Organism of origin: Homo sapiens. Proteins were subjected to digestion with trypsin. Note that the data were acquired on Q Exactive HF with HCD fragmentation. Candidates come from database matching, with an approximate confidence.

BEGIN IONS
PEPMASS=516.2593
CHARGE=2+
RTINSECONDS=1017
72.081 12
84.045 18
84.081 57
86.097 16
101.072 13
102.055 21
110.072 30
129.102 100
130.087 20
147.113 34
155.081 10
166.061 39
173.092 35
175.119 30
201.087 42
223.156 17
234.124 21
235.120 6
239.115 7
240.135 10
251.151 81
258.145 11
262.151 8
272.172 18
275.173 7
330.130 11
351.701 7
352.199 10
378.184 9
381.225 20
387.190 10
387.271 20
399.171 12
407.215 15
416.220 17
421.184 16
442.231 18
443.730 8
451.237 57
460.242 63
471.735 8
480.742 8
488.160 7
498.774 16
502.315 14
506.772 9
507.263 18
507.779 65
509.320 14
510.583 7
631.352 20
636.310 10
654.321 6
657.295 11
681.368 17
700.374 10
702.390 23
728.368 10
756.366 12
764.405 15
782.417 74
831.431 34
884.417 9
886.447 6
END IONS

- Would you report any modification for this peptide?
  Nope.

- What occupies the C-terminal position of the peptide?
  R, arginine.

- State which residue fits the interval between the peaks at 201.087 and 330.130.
  The two peaks differ by 129.043; this matches glutamate (E), residue mass 129.043.

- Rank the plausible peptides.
  1) AEEAEAQKR | 99%

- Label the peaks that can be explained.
    175.119 y1+ +R
  502.315 y4+ +AQK
  631.352 y5+ +E
  702.390 y6+ +A
  351.701 y6++
  831.431 y7+ +E
  416.220 y7++
  480.742 y8++ +E
  201.087 b2+ +AE
  330.130 b3+ +E
  407.215 y7-H2O++
  471.735 y8-H2O++
  173.092 a2+
  84.045 immonium E-H2O
  84.081 immonium K-NH3
  101.072 immonium Q
  102.055 immonium E